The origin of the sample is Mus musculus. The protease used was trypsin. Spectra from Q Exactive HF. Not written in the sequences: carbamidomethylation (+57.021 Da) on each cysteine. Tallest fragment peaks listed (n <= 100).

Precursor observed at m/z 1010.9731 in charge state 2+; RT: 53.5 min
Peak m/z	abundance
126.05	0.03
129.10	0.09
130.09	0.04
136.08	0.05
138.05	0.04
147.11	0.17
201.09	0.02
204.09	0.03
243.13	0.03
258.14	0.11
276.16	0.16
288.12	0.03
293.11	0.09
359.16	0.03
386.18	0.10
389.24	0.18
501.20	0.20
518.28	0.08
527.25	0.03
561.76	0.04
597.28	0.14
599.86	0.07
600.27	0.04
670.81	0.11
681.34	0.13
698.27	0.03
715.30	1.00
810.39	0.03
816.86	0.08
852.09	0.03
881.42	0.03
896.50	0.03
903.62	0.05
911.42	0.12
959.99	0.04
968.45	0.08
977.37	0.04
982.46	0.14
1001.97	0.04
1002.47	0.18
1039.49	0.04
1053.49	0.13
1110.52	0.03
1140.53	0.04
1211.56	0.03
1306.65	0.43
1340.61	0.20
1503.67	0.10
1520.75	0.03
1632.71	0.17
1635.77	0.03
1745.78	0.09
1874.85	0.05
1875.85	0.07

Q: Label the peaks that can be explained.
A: 147.11: y1; 276.16: y2; 389.24: y3; 518.28: y4; 681.34: y5; 810.39: y6; 881.42: y7; 968.45: y8; 1039.49: y9; 1110.52: y10; 1306.65: y12; 1520.75: y14; 1635.77: y15; 386.18: b3; 501.20: b4; 600.27: b5; 715.30: b6; 911.42: b8; 982.46: b9; 1053.49: b10; 527.25: b10^2; 1140.53: b11; 1211.56: b12; 1340.61: b13; 670.81: b13^2; 1503.67: b14; 1632.71: b15; 816.86: b15^2; 1745.78: b16; 1874.85: b17; 129.10: y1-H2O; 130.09: y1-NH3; 258.14: y2-H2O; 698.27: b6-NH3; 561.76: b11-H2O^2; 597.28: b12-H2O^2; 1001.97: parent-H2O^2; 1002.47: parent-NH3^2; 201.09: AE internal; 243.13: EL internal; 288.12: SAE internal; 293.11: EY internal; 359.16: ASAE internal; 136.08: Imm-Y; 1875.85: b17 iso1

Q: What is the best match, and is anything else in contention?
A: RNDDVDPVAASAEYELEK
Confidence: confident